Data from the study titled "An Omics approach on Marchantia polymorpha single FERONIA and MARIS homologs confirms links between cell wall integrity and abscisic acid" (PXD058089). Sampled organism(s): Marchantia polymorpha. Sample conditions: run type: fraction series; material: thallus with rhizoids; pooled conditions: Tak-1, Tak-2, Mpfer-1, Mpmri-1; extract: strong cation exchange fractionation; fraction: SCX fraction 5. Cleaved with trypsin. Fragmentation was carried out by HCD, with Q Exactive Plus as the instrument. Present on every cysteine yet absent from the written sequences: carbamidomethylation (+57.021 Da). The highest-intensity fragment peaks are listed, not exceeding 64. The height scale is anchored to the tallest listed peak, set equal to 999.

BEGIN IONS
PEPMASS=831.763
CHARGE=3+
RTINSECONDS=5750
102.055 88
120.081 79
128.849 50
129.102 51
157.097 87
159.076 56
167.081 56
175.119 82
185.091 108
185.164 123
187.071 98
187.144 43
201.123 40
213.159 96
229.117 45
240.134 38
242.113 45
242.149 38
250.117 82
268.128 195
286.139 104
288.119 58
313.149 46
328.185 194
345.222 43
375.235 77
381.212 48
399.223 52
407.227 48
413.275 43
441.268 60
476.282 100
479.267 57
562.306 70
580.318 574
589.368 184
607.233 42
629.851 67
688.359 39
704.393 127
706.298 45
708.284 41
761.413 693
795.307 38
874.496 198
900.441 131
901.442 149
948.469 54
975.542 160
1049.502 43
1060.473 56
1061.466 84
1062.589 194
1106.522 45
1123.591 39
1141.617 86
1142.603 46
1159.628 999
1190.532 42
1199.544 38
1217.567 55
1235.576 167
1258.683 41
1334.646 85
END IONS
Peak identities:
175.12  y1 +R
375.24  y3 +SL
476.28  y4 +T
589.37  y5 +L
704.39  y6 +D
761.41  y7 +G
381.21  y7²⁺
874.50  y8 +L
975.54  y9 +T
1159.63  y11 +PS
580.32  y11²⁺
1258.68  y12 +V
629.85  y12²⁺
213.16  b2 +VL
328.19  b3 +D
441.27  b4 +L
948.47  b9
1049.50  b10 +T
1106.52  b11 +G
1235.58  b12 +E
1334.65  b13 +V
479.27  y9-H2O²⁺
1141.62  y11-H2O
1142.60  y11-NH3
1217.57  b12-H2O
185.16  a2
413.28  a4
157.10  int(PS-CO)
159.08  int(TG)
167.08  int(PS-H2O)
185.09  int(PS)
187.07  int(GE)
201.12  int(LS)
229.12  int(LD)
268.13  int(GEV-H2O)
286.14  int(GEV)
288.12  int(TGE)
399.22  int(PSTL)
102.06  imm(E)
120.08  imm(F)
Proposed sequence: VLDLSTN[Deamidated]GFTGEVPSTLGDLTSLR (95%)
Formula: C108H177N27O40
Explained intensity: 79%
Cleavages seen: 16 of 23
Species: Marchantia polymorpha
Observed mass: 2492.267 Da
Stretches of unproven order: V1-L2, S5-F9, P14-S15, S22-L23